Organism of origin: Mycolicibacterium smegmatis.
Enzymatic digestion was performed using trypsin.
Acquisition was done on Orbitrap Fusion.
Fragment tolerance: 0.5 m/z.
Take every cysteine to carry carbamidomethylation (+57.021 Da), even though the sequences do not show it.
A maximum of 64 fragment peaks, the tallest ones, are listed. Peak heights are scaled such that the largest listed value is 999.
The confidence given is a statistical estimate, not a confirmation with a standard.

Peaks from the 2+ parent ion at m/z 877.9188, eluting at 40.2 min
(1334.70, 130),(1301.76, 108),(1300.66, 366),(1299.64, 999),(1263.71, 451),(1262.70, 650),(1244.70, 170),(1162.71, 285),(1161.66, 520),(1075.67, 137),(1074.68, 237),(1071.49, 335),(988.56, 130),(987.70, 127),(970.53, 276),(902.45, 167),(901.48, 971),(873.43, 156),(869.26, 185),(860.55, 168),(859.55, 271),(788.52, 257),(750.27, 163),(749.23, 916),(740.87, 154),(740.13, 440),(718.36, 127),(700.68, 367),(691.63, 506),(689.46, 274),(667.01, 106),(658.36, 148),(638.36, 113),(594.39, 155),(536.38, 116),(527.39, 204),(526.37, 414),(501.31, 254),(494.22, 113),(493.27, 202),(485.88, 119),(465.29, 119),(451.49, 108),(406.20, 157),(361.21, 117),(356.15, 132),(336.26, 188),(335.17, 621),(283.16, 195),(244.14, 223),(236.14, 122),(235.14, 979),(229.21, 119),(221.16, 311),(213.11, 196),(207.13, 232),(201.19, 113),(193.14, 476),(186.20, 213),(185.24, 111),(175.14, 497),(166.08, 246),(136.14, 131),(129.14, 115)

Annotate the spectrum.
| m/z | ion |
|---|---|
| 175.14 | y1 +R |
| 361.21 | y3 +AD |
| 788.52 | y8 |
| 859.55 | y9 +A |
| 987.70 | y10 +Q |
| 1074.68 | y11 +S |
| 1161.66 | y12 +S |
| 1262.70 | y13 +T |
| 700.68 | y14^2+ +H |
| 749.23 | y15^2+ +P |
| 356.15 | b3 +[+42.0106]-TDP |
| 493.27 | b4 +H |
| 594.39 | b5 +T |
| 970.53 | y10-NH3 |
| 1244.70 | y13-H2O |
| 465.29 | a4 |
| 869.26 | p-H2O^2+ |
| 860.55 | y9 13C |
| 1075.67 | y11 13C |
| 1162.71 | y12 13C |
| 1263.71 | y13 13C |

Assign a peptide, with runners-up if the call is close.
[+42.0106]-TDPHTSSQAAATAIADR - 99%

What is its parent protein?
Purine nucleoside phosphorylase (MSMEG_1701, A0QT39), residues 2 to 18.

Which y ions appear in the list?
y1, y3, y8, y9, y10, y11, y12, y13, y14 and y15.